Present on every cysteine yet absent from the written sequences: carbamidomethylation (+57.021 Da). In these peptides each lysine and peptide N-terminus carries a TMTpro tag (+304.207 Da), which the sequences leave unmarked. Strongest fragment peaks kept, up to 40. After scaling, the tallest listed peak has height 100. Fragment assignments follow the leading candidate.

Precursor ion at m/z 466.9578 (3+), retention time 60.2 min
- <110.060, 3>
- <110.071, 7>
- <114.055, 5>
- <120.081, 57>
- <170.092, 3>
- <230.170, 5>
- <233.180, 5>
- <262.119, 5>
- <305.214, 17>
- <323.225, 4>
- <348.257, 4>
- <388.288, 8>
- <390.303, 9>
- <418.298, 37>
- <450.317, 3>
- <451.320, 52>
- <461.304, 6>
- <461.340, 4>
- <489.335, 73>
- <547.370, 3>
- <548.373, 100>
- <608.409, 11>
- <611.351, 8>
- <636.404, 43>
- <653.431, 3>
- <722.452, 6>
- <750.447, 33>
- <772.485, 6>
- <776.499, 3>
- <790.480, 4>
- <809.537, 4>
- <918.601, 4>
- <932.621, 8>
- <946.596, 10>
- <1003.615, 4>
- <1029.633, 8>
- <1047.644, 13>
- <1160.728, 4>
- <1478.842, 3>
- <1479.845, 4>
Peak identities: 451.320 = y1 +K, 548.373 = y2 +P, 418.298 = b1 +L, 489.335 = b2 +A, 636.404 = b3 +F, 750.447 = b4 +N, 390.303 = a1, 461.340 = a2, 608.409 = a3, 722.452 = a4, 262.119 = FN internal, 120.081 = imm F, 305.214 = whole tag
Leading candidate: LAFNTPK, 0.99
Modifications: only the fixed ones; Elemental formula: C53[13C]14H109N11[15N]4O16; Monoisotopic mass: 1397.8528 Da; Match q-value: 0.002; Precursor neutral mass: 1397.852 Da; Residues whose order the peaks leave open: none

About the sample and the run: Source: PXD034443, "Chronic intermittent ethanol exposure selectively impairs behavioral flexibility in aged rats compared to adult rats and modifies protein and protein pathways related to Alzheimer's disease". The sample derives from Rattus norvegicus. Conditions of this sample: material: hippocampus; time: aged (70 weeks old at start); tmt mix: ethanol gavage and water gavage rats; fraction: 19. The digest was prepared with trypsin. The instrument was Q Exactive HF.